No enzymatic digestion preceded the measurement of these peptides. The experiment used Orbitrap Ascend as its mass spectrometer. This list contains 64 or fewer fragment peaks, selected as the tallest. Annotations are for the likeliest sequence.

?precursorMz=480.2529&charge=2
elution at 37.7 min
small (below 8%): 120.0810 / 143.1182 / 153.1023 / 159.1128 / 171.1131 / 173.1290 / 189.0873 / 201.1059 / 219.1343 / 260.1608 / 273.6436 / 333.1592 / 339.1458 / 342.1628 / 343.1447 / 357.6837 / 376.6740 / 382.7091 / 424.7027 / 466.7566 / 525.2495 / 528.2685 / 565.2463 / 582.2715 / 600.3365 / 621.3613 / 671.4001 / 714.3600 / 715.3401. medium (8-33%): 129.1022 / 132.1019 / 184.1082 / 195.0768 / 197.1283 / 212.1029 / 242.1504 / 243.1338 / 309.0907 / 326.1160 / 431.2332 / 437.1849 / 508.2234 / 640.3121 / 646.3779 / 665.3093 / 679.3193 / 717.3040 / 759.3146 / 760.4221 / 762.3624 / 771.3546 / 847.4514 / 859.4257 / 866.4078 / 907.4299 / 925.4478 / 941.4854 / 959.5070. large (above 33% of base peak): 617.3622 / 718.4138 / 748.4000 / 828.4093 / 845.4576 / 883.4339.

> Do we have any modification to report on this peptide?
None to report.

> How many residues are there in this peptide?
9 residues long.

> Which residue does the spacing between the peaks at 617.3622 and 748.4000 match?
Spacing 131.0378 -> methionine (M), residue mass 131.0405.

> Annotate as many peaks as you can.
132.1019 y1 +L
260.1608 y2 +Q
617.3622 y6
748.4000 y7 +M
845.4576 y8 +P
212.1029 b2 +NP
343.1447 b3 +M
828.4093 b8
242.1504 y2-H2O
243.1338 y2-NH3
600.3365 y6-NH3
195.0768 b2-NH3
326.1160 b3-NH3
525.2495 b5-NH3
582.2715 b6-NH3
342.1628 b7-NH3++
184.1082 a2

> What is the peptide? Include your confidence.
NPMKAGTQL (confidence 99%)

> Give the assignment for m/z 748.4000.
m/z 748.4000 is assigned as y7, that is, the last 7 residues (MKAGTQL), charge 1+.

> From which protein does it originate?
Integrin alpha-V (ITGAV, P06756), residues 715 to 723.